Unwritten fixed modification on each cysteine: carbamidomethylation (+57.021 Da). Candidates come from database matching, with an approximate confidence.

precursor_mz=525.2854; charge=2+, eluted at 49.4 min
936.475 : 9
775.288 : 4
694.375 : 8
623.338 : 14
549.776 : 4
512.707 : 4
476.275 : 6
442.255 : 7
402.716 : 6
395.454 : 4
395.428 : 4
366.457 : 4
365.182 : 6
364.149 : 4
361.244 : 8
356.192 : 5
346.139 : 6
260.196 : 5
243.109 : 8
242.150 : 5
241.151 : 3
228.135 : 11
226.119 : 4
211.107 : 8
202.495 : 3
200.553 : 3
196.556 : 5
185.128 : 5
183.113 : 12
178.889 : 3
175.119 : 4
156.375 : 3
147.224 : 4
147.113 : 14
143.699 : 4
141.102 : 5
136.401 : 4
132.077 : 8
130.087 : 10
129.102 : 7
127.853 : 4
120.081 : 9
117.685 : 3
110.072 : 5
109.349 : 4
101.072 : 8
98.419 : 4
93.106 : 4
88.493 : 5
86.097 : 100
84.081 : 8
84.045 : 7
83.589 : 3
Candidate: INQAFDTLK, 0.99
Precursor mass error: +0.9 ppm | Share of listed intensity explained: 65% | Bonds covered: 8 of 8 | Organism: Sparus aurata
Peak annotations:
936.475 : 9 y8
775.288 : 4 ?
694.375 : 8 y6
623.338 : 14 y5
549.776 : 4 ?
512.707 : 4 ?
476.275 : 6 y4
442.255 : 7 ?
402.716 : 6 y7-H2O++
395.454 : 4 ?
395.428 : 4 ?
366.457 : 4 ?
365.182 : 6 ?
364.149 : 4 internal FDT
361.244 : 8 y3
356.192 : 5 b3
346.139 : 6 internal FDT-H2O
260.196 : 5 y2
243.109 : 8 internal NQ
242.150 : 5 ?
241.151 : 3 ?
228.135 : 11 b2
226.119 : 4 ?
211.107 : 8 b2-NH3
202.495 : 3 ?
200.553 : 3 ?
196.556 : 5 ?
185.128 : 5 ?
183.113 : 12 ?
178.889 : 3 ?
175.119 : 4 ?
156.375 : 3 ?
147.224 : 4 ?
147.113 : 14 y1
143.699 : 4 ?
141.102 : 5 ?
136.401 : 4 ?
132.077 : 8 ?
130.087 : 10 y1-NH3
129.102 : 7 y1-H2O
127.853 : 4 ?
120.081 : 9 immonium F
117.685 : 3 ?
110.072 : 5 ?
109.349 : 4 ?
101.072 : 8 immonium Q
98.419 : 4 ?
93.106 : 4 ?
88.493 : 5 ?
86.097 : 100 immonium L/I
84.081 : 8 immonium K-NH3
84.045 : 7 immonium Q-NH3
83.589 : 3 ?

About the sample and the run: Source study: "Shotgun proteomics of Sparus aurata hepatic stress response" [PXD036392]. Source species: Sparus aurata. Recorded for this sample: material: liver; trial: overcrowding; time: 54 days. Cleavage enzyme: trypsin. Acquisition instrument: Q Exactive.